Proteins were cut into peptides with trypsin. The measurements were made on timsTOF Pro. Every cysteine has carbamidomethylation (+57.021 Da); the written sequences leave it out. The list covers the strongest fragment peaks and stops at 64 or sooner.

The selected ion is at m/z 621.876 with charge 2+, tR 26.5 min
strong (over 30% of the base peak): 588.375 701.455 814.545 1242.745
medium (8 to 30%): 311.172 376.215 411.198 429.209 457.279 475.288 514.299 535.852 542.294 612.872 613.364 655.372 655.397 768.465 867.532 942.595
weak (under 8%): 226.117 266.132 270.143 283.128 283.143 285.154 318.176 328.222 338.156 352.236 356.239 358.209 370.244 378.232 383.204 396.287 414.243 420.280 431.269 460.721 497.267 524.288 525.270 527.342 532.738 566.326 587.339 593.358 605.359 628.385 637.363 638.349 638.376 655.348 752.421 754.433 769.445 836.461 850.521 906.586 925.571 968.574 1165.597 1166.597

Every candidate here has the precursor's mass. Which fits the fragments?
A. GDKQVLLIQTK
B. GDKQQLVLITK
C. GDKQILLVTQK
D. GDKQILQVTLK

Option C, GDKQILLVTQK. Matched ions (b and y): 8 for A, 5 for B, 14 for C and 9 for D.

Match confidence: 99%
Annotated peaks: 1242.745 is prec | 701.455 is y6 | 588.375 is y5 | 814.545 is y7 | 542.294 is b5 | 475.288 is y4 | 942.595 is y8 | 613.364 is prec-NH3(2+) | 429.209 is b4 | 376.215 is y3 | 535.852 is y9(2+) | 457.279 is y4-H2O | 514.299 is a5 | 768.465 is b7 | 612.872 is prec-H2O(2+) | 411.198 is b4-H2O | 655.372 is b6 | 867.532 is b8 | 925.571 is y8-NH3 | 283.143 is b3-H2O | 525.270 is b5-NH3 | 968.574 is b9 | 524.288 is b5-H2O | 370.244 is int KQI | 638.349 is b6-NH3 | 358.209 is y3-H2O | 593.358 is y10(2+) | 637.363 is b6-H2O | 527.342 is y9-NH3(2+)